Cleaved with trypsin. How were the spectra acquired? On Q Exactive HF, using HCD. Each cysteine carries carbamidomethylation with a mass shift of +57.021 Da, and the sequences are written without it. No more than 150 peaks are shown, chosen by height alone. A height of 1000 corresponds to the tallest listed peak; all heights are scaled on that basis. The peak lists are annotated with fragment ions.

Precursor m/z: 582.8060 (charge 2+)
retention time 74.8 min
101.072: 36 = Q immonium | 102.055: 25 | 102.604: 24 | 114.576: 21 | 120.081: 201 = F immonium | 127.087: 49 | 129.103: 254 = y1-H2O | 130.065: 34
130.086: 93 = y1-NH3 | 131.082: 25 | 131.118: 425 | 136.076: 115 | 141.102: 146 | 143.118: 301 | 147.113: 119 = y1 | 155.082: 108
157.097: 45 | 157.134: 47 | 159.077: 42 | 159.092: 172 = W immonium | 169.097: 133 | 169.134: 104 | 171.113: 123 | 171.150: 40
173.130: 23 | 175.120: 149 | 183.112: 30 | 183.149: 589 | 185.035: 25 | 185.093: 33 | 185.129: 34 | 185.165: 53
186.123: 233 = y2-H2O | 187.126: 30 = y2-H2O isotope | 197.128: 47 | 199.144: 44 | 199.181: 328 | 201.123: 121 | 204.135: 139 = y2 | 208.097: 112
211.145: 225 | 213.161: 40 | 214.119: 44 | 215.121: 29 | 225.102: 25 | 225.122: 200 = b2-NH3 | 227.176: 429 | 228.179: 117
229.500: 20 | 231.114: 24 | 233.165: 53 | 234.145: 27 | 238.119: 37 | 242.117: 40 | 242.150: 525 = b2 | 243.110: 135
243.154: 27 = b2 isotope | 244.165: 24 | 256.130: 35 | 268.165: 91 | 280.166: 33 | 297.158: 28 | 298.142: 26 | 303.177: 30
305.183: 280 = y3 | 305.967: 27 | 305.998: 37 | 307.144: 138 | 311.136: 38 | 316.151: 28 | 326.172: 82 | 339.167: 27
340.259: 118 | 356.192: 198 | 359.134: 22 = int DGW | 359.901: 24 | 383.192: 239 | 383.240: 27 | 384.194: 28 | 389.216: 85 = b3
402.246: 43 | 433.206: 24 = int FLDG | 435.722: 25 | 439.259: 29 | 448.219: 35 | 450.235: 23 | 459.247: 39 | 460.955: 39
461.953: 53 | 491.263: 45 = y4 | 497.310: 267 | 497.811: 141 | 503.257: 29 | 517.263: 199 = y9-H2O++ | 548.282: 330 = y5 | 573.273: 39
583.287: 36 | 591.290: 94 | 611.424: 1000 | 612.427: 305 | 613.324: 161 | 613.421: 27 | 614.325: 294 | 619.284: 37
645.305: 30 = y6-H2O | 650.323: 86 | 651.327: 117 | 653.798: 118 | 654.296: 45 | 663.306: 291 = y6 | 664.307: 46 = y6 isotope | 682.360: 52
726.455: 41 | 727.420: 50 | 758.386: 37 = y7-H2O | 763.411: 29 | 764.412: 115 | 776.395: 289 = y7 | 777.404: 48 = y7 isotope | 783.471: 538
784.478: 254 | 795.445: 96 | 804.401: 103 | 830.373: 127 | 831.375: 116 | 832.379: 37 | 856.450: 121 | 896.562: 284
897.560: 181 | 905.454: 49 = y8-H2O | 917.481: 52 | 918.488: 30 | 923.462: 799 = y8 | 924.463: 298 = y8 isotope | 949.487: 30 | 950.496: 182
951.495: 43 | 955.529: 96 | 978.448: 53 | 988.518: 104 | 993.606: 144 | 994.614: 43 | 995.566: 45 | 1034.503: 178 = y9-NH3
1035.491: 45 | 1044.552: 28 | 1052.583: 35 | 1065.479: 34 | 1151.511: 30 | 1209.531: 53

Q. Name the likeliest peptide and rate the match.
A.
* IQFLDGWTGK, confident
Likely also present: NVWIFAEQR/2 at m/z 581.80, with y1 175.120, b2 214.119, y2 303.177, y4 503.257, y5 650.323, y6 763.411, y7 949.487